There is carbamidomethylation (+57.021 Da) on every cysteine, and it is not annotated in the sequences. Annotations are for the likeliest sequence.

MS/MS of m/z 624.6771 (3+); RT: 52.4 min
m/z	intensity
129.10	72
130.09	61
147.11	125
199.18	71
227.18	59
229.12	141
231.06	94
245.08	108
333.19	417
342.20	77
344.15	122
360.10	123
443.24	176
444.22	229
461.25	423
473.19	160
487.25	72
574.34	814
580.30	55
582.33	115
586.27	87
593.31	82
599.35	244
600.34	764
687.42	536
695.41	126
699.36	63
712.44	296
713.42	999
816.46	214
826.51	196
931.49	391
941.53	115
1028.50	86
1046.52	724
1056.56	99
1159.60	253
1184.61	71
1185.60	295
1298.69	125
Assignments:
129.10 y(1)-H2O
130.09 y(1)-NH3
147.11 y(1)
199.18 int II-CO
227.18 int II
229.12 int LD
231.06 int DD
245.08 int DE
333.19 y(2)
342.20 int ILD
344.15 int LDD
360.10 int DDE
443.24 y(3)-H2O
444.22 y(3)-NH3
461.25 y(3)
473.19 int LDDE
487.25 b(4)
574.34 y(4)
580.30 y(9)(2+)
582.33 b(5)-H2O
593.31 b(10)(2+)
600.34 b(5)
687.42 y(5)
695.41 b(6)-H2O
713.42 b(6)
816.46 y(6)
826.51 b(7)
931.49 y(7)
941.53 b(8)
1028.50 y(8)-H2O
1046.52 y(8)
1056.56 b(9)
1159.60 y(9)
1185.60 b(10)
1298.69 b(11)
Peptide: KQ[Deamidated]QTIILDDELIQWK 0.55 or KQQ[Deamidated]TIILDDELIQWK 0.45
Neutral mass: 1871.009 Da

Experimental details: organism=Homo sapiens. The protease here was trypsin. The experiment used HCD for fragmentation.